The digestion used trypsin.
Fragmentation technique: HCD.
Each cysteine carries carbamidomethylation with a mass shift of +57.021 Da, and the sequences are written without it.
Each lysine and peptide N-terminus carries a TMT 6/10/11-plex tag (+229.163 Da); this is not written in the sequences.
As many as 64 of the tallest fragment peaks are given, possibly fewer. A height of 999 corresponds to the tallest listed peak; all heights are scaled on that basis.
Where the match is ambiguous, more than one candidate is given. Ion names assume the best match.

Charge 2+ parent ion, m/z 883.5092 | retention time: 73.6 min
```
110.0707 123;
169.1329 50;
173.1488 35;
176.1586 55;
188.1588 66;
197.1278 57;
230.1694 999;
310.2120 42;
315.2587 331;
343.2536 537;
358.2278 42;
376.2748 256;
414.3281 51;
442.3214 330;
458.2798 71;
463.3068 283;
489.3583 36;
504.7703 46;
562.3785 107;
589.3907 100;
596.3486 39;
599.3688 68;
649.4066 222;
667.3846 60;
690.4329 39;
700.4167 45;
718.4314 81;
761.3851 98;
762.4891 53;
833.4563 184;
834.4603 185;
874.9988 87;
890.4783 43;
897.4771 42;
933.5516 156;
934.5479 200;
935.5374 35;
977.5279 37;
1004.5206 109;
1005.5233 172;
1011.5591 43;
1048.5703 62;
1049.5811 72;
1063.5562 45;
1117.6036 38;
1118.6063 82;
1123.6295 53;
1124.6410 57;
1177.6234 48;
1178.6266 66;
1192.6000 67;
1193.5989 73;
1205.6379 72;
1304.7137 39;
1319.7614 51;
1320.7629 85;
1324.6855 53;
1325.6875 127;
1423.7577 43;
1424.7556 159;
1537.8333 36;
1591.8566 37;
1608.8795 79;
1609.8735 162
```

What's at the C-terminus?
Lysine [K].

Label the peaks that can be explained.
tag ion 230.1694; b1+ 343.2536; a1+ 315.2587; b2+ 442.3214; y2+ 463.3068; y1+ 376.2748; y4+ 649.4066; b5+ isotope 834.4603; b5+ 833.4563; y7+ 933.5516; b7+ 1004.5206; y3+ 562.3785; b3+ 589.3907; prec-NH3++ 874.9988; b4+ 718.4314; y8+ isotope 1049.5811; y7-H2O++ 458.2798; y9+ isotope 1178.6266; y8+ 1048.5703; y5+ 762.4891; y10+ 1324.6855; a2+ 414.3281; y9+ 1177.6234; b4-H2O+ 700.4167; b6+ 890.4783; y11+ 1423.7577; a4+ 690.4329; b8+ 1117.6036

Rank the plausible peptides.
IVFEDGNISVSK [0.99]